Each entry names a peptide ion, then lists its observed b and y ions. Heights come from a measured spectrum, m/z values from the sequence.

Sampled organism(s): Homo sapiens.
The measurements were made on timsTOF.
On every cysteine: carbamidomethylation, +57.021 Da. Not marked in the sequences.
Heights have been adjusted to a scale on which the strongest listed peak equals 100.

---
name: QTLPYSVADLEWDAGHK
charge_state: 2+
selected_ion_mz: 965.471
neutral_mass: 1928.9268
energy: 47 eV
Mz: [842.379, 955.463, 1070.490, 1141.527, 1217.605, 1587.744]
int: [66, 66, 100, 69, 50, 25]
label: ["y7+", "y8+", "y9+", "y10+", "b11+", "y14+"]

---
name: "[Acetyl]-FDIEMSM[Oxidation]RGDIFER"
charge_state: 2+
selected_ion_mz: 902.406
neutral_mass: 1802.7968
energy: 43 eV
Mz: [304.162, 451.230, 564.314, 679.341, 892.464, 912.348, 1039.499, 1126.531, 1257.571]
int: [100, 98, 68, 75, 60, 56, 23, 55, 36]
label: ["y2+", "y3+", "y4+", "y5+", "y7+", "b7+", "y8+", "y9+", "y10+"]

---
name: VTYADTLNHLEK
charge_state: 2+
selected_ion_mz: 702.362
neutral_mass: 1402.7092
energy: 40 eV
Mz: [364.187, 389.239, 526.298, 640.341, 753.425, 764.383, 854.473, 878.425, 969.500, 1040.537, 1203.600]
int: [61, 89, 18, 43, 39, 61, 100, 41, 81, 54, 71]
label: ["b3+", "y3+", "y4+", "y5+", "y6+", "b7+", "y7+", "b8+", "y8+", "y9+", "y10+"]

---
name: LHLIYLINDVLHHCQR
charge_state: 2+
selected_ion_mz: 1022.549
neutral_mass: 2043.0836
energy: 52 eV
Mz: [251.150, 364.234, 463.208, 477.318, 600.267, 640.382, 737.326, 753.466, 850.410, 949.478, 1178.548, 1307.772, 1404.716]
int: [95, 56, 36, 76, 69, 100, 67, 95, 43, 49, 38, 44, 43]
label: ["b2+", "b3+", "y3+", "b4+", "y4+", "b5+", "y5+", "b6+", "y6+", "y7+", "y9+", "b11+", "y11+"]

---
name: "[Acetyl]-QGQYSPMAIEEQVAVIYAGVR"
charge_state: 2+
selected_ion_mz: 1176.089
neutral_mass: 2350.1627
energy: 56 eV
Mz: [331.209, 402.246, 565.309, 606.252, 678.393, 777.462, 834.345, 848.499, 947.567, 1075.626, 1204.668, 1333.711]
int: [72, 50, 82, 56, 100, 49, 61, 98, 64, 35, 62, 10]
label: ["y3+", "y4+", "y5+", "b5+", "y6+", "y7+", "b7+", "y8+", "y9+", "y10+", "y11+", "y12+"]

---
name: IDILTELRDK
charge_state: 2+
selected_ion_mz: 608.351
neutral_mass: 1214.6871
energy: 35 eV
Mz: [229.118, 342.202, 418.241, 455.286, 531.325, 660.367, 761.415, 874.499, 987.583, 1102.610]
int: [40, 36, 22, 28, 41, 68, 100, 68, 25, 22]
label: ["b2+", "b3+", "y3+", "b4+", "y4+", "y5+", "y6+", "y7+", "y8+", "y9+"]

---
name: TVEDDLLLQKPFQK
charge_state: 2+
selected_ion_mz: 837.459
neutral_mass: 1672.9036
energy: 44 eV
Mz: [330.166, 445.193, 519.293, 560.220, 647.388, 673.304, 775.446, 786.388, 888.530, 899.472, 1001.614, 1027.531, 1114.698, 1229.725, 1344.752, 1399.747, 1473.795]
int: [33, 27, 100, 53, 38, 51, 49, 58, 60, 26, 29, 32, 42, 6, 39, 27, 23]
label: ["b3+", "b4+", "y4+", "b5+", "y5+", "b6+", "y6+", "b7+", "y7+", "b8+", "y8+", "b9+", "y9+", "y10+", "y11+", "b12+", "y12+"]

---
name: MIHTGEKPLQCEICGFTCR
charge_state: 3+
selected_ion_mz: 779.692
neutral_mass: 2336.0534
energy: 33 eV
Mz: [382.191, 436.197, 483.238, 504.271, 568.300, 583.266, 648.315, 665.771, 669.302, 712.837, 797.397, 800.318, 849.394, 913.402, 927.918, 951.439, 978.442, 1007.534, 1042.444, 1046.972, 1135.593, 1202.475]
int: [67, 63, 45, 89, 100, 54, 46, 58, 39, 88, 54, 75, 39, 30, 57, 100, 71, 36, 46, 44, 45, 27]
label: ["b3+", "y3+", "b4+", "b9++", "b10++", "y4+", "b11++", "y10++", "b6+", "b12++", "b7+", "y6+", "b14++", "y7+", "y15++", "b16++", "y16++", "b9+", "y8+", "y17++", "b10+", "y9+"]